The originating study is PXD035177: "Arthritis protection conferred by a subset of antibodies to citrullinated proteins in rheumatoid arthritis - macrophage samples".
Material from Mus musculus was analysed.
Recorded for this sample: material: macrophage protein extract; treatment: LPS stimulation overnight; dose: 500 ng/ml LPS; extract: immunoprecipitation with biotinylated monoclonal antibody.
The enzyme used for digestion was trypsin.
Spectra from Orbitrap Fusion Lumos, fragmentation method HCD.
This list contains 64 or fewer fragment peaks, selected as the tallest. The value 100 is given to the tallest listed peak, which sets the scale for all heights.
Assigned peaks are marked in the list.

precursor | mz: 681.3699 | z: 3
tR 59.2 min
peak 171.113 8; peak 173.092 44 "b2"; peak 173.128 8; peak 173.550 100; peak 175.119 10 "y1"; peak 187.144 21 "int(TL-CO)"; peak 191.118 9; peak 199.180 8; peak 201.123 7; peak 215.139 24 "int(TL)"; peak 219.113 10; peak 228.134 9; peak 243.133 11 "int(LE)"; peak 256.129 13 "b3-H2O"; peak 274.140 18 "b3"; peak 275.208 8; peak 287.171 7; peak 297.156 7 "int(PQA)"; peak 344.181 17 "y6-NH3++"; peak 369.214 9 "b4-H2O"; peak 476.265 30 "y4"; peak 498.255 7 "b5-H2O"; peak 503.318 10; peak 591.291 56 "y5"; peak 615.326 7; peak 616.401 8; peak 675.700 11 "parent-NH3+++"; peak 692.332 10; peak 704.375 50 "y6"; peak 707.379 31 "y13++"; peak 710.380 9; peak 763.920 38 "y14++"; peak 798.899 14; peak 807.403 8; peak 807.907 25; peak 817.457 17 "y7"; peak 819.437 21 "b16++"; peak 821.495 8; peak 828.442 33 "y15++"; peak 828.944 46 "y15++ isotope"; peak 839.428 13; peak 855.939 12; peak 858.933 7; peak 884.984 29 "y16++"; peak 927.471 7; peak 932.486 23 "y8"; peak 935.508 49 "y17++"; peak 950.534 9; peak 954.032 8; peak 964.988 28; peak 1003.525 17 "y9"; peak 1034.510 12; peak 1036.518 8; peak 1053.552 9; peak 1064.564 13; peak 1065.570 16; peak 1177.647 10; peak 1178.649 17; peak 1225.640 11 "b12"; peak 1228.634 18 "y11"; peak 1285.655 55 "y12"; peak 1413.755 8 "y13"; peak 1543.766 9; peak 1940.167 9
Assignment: TATLEIKGPQADLIDAVMR (0.99)
Elemental formula: C88H152N24O29S | Theoretical neutral mass: 2041.0878 Da | Precursor mass error: +0.0 ppm | Share of listed intensity explained: 61% | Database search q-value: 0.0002 | Protein match: Protein mono-ADP-ribosyltransferase PARP9 (Parp9, Q8CAS9) | Organism: Mus musculus
Likely also present: LGGSLADSYLDEGFLLDKK, charge 3, m/z 681.02; its peaks: b2 171.11, b3 228.13, y2 275.21, y4 503.32, y5 616.40, y9 1064.56, y10 1177.65